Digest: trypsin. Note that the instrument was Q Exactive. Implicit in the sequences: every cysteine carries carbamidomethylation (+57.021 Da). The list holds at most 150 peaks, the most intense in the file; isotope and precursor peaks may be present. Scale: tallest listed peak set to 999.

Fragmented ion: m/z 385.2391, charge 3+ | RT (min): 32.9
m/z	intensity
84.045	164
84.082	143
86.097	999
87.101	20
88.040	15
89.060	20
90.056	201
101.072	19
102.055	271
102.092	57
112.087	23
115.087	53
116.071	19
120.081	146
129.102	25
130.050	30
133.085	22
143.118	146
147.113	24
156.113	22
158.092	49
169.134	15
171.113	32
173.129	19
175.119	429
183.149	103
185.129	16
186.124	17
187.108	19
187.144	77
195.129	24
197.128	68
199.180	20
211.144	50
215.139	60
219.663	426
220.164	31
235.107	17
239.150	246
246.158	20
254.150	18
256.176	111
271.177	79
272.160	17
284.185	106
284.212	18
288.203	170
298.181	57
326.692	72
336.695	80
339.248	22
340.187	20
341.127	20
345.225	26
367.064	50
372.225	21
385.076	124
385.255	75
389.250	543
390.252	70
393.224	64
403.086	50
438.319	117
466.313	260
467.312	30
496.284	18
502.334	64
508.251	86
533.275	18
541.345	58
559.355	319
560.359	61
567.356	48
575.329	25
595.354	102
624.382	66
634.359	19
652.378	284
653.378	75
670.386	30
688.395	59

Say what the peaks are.
84.045 [E-H2O immonium]; 86.097 [L/I immonium]; 87.101 [L/I immonium 13C]; 102.055 [E immonium]; 112.087 [R-NH3 immonium]; 143.118 [internal-GL-CO]; 158.092 [y1-NH3]; 171.113 [internal-GL]; 175.119 [y1]; 183.149 [internal-PL-CO]; 186.124 [y3-H2O^2]; 187.144 [internal-LT-CO]; 195.129 [y3^2]; 197.128 [internal-LT-H2O]; 211.144 [internal-PL]; 215.139 [internal-LT]; 239.150 [b2-NH3]; 254.150 [internal-GLT-H2O]; 256.176 [b2]; 271.177 [y2-NH3]; 272.160 [internal-GLT]; 288.203 [y2]; 298.181 [b5^2]; 326.692 [b6^2]; 340.187 [internal-PLE]; 372.225 [y3-NH3]; 389.250 [y3]; 390.252 [y3 13C]; 438.319 [a4]; 466.313 [b4]; 467.312 [b4 13C]; 496.284 [internal-RPLE]; 502.334 [y4]; 541.345 [y5-H2O]; 559.355 [y5]; 560.359 [y5 13C]; 567.356 [a5]; 595.354 [b5]; 624.382 [a6]; 652.378 [b6]; 653.378 [b6 13C]; 670.386 [y6-H2O]; 688.395 [y6]

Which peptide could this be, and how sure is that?
VRPLEGLTLR (confidence 99%)

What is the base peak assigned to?
The annotation at m/z 86.097 is L/I immonium, which stands for the immonium ion of leucine or isoleucine.

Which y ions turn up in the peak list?
y1, y2, y3, y4, y5 and y6.